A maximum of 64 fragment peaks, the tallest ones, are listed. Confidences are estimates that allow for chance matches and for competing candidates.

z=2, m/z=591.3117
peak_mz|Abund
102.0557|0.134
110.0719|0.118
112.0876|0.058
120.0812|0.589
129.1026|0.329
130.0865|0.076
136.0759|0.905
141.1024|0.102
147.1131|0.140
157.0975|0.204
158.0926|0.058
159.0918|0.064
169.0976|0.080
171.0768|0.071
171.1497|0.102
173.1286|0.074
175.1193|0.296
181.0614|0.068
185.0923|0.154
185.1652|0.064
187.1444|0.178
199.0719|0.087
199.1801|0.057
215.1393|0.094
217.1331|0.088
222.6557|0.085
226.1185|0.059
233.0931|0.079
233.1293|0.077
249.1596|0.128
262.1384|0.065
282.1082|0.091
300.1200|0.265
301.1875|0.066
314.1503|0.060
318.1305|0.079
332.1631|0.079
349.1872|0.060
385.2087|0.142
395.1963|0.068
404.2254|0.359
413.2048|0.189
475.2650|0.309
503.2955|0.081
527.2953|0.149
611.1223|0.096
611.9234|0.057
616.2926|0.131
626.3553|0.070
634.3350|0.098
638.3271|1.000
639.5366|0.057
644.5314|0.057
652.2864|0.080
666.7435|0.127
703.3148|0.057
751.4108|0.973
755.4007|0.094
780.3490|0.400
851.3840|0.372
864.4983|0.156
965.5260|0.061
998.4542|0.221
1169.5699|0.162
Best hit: ESTILYATQR [0.99]
Mods: none | Molecular formula: C51H84N14O18 | Theoretical neutral mass: 1180.6088 Da | Error: +0.0 ppm | Bond coverage: 6 of 9 | Species: Trypanosoma brucei | Order taken from the database: E1-T3, T8-Q9
Marked peaks:
mz,ion
102.0557,a1
112.0876,immonium R-NH3
136.0759,immonium Y
158.0926,y1-NH3
175.1193,y1
187.1444,int. TI-CO
199.0719,b2-H2O
215.1393,int. TI
300.1200,b3-H2O
318.1305,b3
404.2254,y3
413.2048,b4-H2O
475.2650,y4
638.3271,y5
751.4108,y6
864.4983,y7

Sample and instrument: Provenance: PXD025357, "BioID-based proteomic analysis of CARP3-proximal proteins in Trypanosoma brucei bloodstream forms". The origin of the sample is Trypanosoma brucei. Sample conditions: material: cells; time: bloodstream form. Protein cleavage by trypsin. Instrument = Q Exactive. Processing: isotope clusters collapsed and converted to charge 1; other peaks left as measured.